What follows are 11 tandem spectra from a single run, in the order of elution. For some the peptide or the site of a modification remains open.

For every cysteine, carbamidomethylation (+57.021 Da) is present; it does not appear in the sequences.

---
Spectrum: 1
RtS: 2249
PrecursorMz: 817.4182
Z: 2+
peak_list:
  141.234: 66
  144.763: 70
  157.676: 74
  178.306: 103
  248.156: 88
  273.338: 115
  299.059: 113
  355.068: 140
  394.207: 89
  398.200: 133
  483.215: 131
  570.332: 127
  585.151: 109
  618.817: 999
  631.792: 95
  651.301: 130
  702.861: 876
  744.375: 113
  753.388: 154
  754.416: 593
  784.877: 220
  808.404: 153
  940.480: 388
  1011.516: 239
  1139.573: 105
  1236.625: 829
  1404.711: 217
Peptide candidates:
  GATPAPQAGEPSPGLGAR (confidence 0.90)
Error: -0.1 ppm
Cleavages seen: 8 of 17
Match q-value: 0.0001
Order not fixed by the main ion series: G1-A2, P4-A5, G9-E10, P11-S12, P13-R18
Ions assigned: 394.21: PAPQ internal, 398.20: b5, 483.22: PQAGE internal, 570.33: y6, 618.82: y13 2+, 702.86: y15 2+, 744.38: y16-H2O 2+, 753.39: y16 2+, 754.42: y8, 808.40: precursor-H2O 2+, 940.48: y10, 1011.52: y11, 1139.57: y12, 1236.63: y13, 1404.71: y15

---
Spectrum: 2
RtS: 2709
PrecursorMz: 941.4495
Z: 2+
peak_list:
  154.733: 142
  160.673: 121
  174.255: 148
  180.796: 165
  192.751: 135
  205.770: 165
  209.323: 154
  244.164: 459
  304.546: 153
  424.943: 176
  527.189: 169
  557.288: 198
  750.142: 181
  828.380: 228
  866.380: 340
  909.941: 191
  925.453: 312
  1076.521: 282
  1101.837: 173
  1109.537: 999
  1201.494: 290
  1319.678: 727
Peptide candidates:
  M(+15.99)GPSSSPIPSPSPSPTDPK (confidence 0.90)
Error: +1.0 ppm
Cleavages seen: 5 of 18
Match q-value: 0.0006
Order not fixed by the main ion series: M1-S6, P7-I8, P9-S10, P11-S14, P15-D17, P18-K19
Ions assigned: 244.16: y2, 557.29: y5, 925.45: y9, 1109.54: y11, 1319.68: y13

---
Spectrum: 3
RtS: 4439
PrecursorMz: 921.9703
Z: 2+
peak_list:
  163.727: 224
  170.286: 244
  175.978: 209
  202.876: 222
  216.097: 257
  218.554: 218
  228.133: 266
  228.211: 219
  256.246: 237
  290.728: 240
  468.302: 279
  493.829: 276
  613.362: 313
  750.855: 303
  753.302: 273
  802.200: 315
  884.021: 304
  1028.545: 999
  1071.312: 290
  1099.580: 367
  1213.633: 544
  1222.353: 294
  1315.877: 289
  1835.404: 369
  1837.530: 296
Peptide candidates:
  SQSVDINAPGFNPLAGAGK (confidence 0.90)
Error: -0.6 ppm
Cleavages seen: 5 of 18
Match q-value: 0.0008
Order not fixed by the main ion series: S1-Q2, S3-I6, P9-N12, P13-K19
Ions assigned: 216.10: b2, 613.36: y7, 1028.55: y11, 1099.58: y12, 1213.63: y13

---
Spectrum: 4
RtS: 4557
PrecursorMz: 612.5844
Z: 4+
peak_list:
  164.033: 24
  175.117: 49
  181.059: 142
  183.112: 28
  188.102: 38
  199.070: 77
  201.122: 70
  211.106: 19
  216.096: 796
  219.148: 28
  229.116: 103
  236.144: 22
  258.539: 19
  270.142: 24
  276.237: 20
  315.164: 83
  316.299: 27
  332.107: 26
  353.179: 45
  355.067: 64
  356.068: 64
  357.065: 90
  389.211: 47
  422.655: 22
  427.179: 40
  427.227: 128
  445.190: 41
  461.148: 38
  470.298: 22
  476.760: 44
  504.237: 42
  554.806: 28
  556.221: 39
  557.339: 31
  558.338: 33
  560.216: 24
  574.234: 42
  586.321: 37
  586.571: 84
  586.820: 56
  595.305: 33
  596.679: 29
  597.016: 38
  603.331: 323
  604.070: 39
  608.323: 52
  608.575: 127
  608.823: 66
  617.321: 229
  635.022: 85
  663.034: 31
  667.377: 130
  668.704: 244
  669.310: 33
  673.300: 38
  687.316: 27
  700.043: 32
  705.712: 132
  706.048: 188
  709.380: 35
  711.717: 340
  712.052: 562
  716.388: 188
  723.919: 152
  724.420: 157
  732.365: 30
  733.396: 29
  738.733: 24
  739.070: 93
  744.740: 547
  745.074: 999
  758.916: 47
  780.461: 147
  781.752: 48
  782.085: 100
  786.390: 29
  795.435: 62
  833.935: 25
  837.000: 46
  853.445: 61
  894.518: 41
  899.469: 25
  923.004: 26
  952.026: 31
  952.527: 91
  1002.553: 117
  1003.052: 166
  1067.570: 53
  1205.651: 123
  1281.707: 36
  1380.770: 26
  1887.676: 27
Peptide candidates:
  SQVETDDLILKPGVVHVIDVDR (confidence 0.99)
Error: +0.7 ppm
Cleavages seen: 18 of 21
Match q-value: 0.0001
Order not fixed by the main ion series: S1-Q2, G13-V14, V20-D21
Ions assigned: 175.12: y1, 188.10: a2, 199.07: b2-NH3, 201.12: VE-CO internal, 211.11: VE-H2O internal, 216.10: b2, 229.12: VE internal, 315.16: b3, 332.11: TDD internal, 389.21: y3, 427.18: b4-NH3, 427.23: y7 2+, 445.19: VETD internal, 461.15: ETDD internal, 476.76: y8 2+, 504.24: y4, 554.81: y10 2+, 558.34: y15 3+, 596.68: y16 3+, 597.02: y16 3+ M+1, 603.33: y11 2+, 608.32: precursor-NH3 4+, 608.58: precursor-NH3 4+ M+1, 608.82: precursor-NH3 4+ M+2, 617.32: y5, 635.02: y17 3+, 667.38: y12 2+, 668.70: y18 3+, 711.72: y19 3+, 712.05: y19 3+ M+1, 716.39: y6, 723.92: y13 2+, 724.42: y13 2+ M+1, 744.74: y20 3+, 745.07: y20 3+ M+1, 780.46: y14 2+, 837.00: y15 2+, 853.45: y7, 894.52: y16 2+, 952.03: y17 2+, 1002.55: y18 2+, 1003.05: y18 2+ M+1, 1205.65: y11

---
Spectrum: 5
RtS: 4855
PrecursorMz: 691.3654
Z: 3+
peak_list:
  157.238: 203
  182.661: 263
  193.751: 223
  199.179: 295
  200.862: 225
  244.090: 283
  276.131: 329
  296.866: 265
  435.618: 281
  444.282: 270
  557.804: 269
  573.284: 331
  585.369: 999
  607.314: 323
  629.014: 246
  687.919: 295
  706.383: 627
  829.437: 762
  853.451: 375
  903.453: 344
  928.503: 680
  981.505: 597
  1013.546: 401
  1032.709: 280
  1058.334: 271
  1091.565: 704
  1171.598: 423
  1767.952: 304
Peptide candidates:
  IHQDLVFQYVEDPTIVR (confidence 0.90)
Error: +0.3 ppm
Cleavages seen: 7 of 16
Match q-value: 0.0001
Order not fixed by the main ion series: I1-L5, E11-D12, P13-R17
Ions assigned: 244.09: QD internal, 276.13: FQ internal, 585.37: y5, 607.31: b5, 706.38: b6, 829.44: y7, 853.45: b7, 928.50: y8, 981.51: b8, 1091.57: y9

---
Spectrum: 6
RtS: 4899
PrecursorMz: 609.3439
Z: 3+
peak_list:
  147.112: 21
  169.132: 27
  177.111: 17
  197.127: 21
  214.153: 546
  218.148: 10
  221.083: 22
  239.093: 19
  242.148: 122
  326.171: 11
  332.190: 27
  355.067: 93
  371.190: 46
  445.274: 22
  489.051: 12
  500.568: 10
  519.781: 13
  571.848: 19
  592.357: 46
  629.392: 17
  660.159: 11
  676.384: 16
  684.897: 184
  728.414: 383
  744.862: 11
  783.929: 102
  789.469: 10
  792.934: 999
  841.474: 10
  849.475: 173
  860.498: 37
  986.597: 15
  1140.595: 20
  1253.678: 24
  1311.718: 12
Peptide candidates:
  AAVEINVAVLHSYQLAK (confidence 0.90)
Error: +0.0 ppm
Cleavages seen: 4 of 16
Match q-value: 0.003
Order not fixed by the main ion series: A1-V3, I5-L15
Ions assigned: 147.11: y1, 214.15: a3, 218.15: y2, 242.15: b3, 371.19: b4, 728.41: y13 2+, 783.93: y14-H2O 2+, 792.93: y14 2+, 849.48: b9-H2O

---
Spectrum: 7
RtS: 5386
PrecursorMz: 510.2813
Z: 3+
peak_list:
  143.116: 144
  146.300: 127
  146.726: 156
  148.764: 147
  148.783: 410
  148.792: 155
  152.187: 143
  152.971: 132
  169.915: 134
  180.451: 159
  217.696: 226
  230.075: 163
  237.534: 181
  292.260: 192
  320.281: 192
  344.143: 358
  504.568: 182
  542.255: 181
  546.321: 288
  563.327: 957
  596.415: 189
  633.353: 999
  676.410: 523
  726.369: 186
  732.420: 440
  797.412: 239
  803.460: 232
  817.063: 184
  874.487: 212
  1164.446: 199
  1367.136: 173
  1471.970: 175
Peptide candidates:
  NDGAAILAAVSSIAQK (confidence 0.90)
Error: -2.4 ppm
Cleavages seen: 7 of 15
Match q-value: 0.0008
Order not fixed by the main ion series: N1-D2, G3-I6, S12-K16
Ions assigned: 230.08: b2, 542.26: b6, 546.32: y5, 633.35: y6, 726.37: b8, 732.42: y7, 797.41: b9, 803.46: y8, 874.49: y9

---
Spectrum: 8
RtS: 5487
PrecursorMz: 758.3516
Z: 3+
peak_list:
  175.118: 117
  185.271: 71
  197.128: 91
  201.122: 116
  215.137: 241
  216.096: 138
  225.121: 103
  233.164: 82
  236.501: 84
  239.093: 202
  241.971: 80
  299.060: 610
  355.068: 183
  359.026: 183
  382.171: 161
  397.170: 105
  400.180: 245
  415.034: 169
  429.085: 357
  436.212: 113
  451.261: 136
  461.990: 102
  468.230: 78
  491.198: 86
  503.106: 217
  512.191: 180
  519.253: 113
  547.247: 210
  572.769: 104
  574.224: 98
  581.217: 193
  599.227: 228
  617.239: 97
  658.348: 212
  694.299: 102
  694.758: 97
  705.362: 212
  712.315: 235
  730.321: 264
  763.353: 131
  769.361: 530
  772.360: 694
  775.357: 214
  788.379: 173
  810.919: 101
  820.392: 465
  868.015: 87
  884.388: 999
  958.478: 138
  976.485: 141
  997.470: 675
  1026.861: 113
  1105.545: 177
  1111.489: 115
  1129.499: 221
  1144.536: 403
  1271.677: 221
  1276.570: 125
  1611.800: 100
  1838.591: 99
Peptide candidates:
  ELGDDSLPSSQFLDGM(+15.99)NYLR (confidence 0.90)
Error: +0.5 ppm
Cleavages seen: 8 of 19
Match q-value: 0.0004
Order not fixed by the main ion series: E1-S6, P8-Q11, G15-N17, Y18-L19
Ions assigned: 175.12: y1, 201.12: SL internal, 215.14: a2, 216.10: SQ internal, 225.12: b2-H2O, 397.17: b4-H2O, 400.18: PSSQ internal, 451.26: y3, 512.19: b5-H2O, 547.25: PSSQF internal, 572.77: y9 2+, 599.23: b6-H2O, 617.24: b6, 705.36: y6-CH4SO, 712.32: b7-H2O, 730.32: b7, 763.35: y13-H2O 2+, 769.36: y6, 772.36: y13 2+, 820.39: y14-NH3 2+, 884.39: y7, 997.47: y8, 1111.49: b11-H2O, 1129.50: b11, 1144.54: y9, 1276.57: b12

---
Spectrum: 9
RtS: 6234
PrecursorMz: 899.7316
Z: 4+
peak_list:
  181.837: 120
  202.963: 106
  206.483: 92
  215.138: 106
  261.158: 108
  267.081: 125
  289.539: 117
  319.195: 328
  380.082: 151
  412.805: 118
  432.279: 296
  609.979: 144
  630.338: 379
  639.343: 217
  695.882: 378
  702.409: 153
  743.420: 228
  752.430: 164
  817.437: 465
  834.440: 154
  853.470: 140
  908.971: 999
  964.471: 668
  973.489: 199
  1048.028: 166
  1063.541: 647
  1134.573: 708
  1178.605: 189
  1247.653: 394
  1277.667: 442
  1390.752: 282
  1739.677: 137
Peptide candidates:
  GITSVVPSHQATVLLFEPSNGTLLAVM(+15.99)DGNVITAK (confidence 0.90)
Error: +0.2 ppm
Cleavages seen: 14 of 34
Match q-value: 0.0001
Order not fixed by the main ion series: G1-T12, P18-L23, G29-V31, T33-K35
Ions assigned: 215.14: IT internal, 261.16: LF internal, 319.20: y3, 432.28: y4, 630.34: b13-H2O 2+, 639.34: b13 2+, 695.88: b14 2+, 702.41: y7, 743.42: b15-H2O 2+, 752.43: b15 2+, 817.44: y8, 908.97: y18 2+, 964.47: y9, 973.49: y19 2+, 1063.54: y10, 1134.57: y11, 1178.61: b12, 1247.65: y12, 1277.67: b13, 1390.75: b14

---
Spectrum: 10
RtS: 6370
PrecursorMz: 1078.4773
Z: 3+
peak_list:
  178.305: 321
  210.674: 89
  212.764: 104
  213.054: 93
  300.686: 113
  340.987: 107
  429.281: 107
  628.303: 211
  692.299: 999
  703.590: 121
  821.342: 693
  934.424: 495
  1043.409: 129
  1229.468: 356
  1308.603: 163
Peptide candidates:
  TQQFFDEM(+15.99)ADPDLLEESSSLLEPSEM(+15.99)GR (confidence 0.60)
  another sequence or form (confidence 0.40)
Ions assigned: 628.30: y6-CH4SO, 692.30: y6, 821.34: y7, 934.42: y8, 1043.41: b8, 1229.47: b10, 1308.60: y12

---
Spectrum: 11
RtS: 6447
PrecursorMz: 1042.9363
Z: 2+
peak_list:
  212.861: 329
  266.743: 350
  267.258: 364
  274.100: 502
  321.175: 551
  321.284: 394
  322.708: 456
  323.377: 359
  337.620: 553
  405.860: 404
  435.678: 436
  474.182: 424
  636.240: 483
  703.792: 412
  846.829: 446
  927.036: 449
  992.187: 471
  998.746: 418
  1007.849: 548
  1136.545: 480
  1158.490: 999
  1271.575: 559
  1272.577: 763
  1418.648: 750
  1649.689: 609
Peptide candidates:
  GSEYDDFLDEFM(+15.99)EAVSSK (confidence 0.90)
Error: +0.6 ppm
Cleavages seen: 5 of 17
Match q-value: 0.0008
Order not fixed by the main ion series: G1-E3, Y4-D6, D9-V15, S16-K18
Ions assigned: 274.10: b3, 321.18: y3, 1158.49: y10, 1271.58: y11, 1272.58: y11 M+1, 1418.65: y12

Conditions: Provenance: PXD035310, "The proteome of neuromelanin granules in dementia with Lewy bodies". Taxon: Homo sapiens. Exploratory study of the proteome of neuromelanin granules and the surrounding substantia nigra tissue, isolated by laser microdissection from post-mortem brains of dementia with Lewy bodies cases and healthy controls. Global label-free data-dependent proteomics was validated by targeted parallel reaction monitoring. The digesting enzyme was trypsin. Acquisition: HCD on Orbitrap Fusion Lumos.